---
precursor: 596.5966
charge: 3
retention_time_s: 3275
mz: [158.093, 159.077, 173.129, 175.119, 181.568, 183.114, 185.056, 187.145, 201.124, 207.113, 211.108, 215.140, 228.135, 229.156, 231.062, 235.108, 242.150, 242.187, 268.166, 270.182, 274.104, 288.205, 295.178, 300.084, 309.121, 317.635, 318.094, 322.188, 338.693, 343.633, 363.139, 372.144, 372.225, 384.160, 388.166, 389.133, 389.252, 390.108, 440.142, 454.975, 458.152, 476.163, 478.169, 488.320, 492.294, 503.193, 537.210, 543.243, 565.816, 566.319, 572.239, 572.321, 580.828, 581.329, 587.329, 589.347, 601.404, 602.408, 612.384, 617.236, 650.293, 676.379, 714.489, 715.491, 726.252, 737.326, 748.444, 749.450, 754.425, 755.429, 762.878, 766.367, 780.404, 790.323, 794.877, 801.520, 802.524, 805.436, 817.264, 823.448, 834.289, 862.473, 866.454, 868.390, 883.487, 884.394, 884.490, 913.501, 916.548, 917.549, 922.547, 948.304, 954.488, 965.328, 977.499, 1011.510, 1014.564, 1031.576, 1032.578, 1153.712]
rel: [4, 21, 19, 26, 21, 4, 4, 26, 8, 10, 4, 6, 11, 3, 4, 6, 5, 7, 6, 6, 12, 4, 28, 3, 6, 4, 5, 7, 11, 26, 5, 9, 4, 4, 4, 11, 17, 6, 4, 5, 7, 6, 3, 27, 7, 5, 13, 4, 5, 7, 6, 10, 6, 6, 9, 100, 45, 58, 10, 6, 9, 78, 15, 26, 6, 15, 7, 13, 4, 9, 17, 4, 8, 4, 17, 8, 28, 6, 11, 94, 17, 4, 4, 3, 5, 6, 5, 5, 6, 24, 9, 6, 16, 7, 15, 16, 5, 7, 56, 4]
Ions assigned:
y1-NH3: 158.093
y1: 175.119
b2-NH3: 211.108
b2: 228.135
y4++: 295.178
b5++: 309.121
y2: 322.188
y5++: 338.693
b3: 388.166
b6++: 389.133
internal C(cam)DN: 390.108
y3: 492.294
b4: 503.193
y4-NH3: 572.321
y4: 589.347
b5: 617.236
y5: 676.379
y6-H2O: 805.436
b7-NH3: 817.264
y6: 823.448
b7: 834.289
b8-NH3: 948.304
y7: 954.488
b8: 965.328
y8: 1011.510
Candidates:
- GK(ac)C(cam)DNC(cam)GMFSPK(ac)FR: 70%
- (ac)-GKC(cam)DNC(cam)GMFSPK(ac)FR: 5%
- another sequence or form: 25%

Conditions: Sample organism: Saccharomyces cerevisiae. Digestion protease: trypsin. Data were collected with HCD fragmentation on Orbitrap Eclipse.